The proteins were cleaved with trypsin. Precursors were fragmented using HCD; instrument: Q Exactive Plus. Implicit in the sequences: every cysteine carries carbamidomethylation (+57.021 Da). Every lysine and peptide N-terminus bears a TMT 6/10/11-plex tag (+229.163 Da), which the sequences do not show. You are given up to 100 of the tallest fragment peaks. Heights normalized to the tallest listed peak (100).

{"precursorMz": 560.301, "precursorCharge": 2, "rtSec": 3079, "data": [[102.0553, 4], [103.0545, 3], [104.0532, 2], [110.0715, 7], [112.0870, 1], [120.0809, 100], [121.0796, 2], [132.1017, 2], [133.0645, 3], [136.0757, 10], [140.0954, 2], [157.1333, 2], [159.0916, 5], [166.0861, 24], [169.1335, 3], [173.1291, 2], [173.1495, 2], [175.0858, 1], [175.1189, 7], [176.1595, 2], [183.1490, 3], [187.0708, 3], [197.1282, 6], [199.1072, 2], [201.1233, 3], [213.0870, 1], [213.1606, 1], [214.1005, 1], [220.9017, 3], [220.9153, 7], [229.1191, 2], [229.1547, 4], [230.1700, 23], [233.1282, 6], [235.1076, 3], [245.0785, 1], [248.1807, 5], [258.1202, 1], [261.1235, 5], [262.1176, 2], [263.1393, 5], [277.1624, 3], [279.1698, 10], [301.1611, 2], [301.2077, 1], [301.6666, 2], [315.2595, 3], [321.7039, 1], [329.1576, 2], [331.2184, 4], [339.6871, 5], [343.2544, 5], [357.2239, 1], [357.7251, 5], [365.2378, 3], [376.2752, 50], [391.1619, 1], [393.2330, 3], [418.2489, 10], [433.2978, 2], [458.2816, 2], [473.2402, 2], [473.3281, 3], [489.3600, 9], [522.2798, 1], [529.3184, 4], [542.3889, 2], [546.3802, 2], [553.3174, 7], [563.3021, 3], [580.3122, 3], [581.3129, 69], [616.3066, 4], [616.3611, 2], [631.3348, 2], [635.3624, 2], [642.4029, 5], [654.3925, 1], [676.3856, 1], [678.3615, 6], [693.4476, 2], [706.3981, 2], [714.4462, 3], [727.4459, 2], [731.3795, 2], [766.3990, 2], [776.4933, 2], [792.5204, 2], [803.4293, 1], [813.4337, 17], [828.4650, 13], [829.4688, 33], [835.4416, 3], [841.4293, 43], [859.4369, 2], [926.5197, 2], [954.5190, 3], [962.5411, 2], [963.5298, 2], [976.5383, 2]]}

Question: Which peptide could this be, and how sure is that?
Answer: TSYPYLF - good

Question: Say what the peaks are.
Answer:
- immonium F, 120.0809
- immonium Y, 136.0757
- y1, 166.0861
- whole tag, 230.1700
- YP-CO internal, 233.1282
- YP internal, 261.1235
- y2, 279.1698
- b1, 331.2184
- b2, 418.2489
- a3, 553.3174
- b3-H2O, 563.3021
- b3, 581.3129
- b4, 678.3615
- a5, 813.4337
- b5, 841.4293
- a6, 926.5197
- b6, 954.5190

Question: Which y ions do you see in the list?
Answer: y1 and y2.

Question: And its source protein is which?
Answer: Two pore domain potassium channel family protein (DQK91_09055, A0A6P1ZHG1), residues 250 to 256 (shared; other genes: 1).

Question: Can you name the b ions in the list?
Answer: b1, b2, b3, b4, b5 and b6.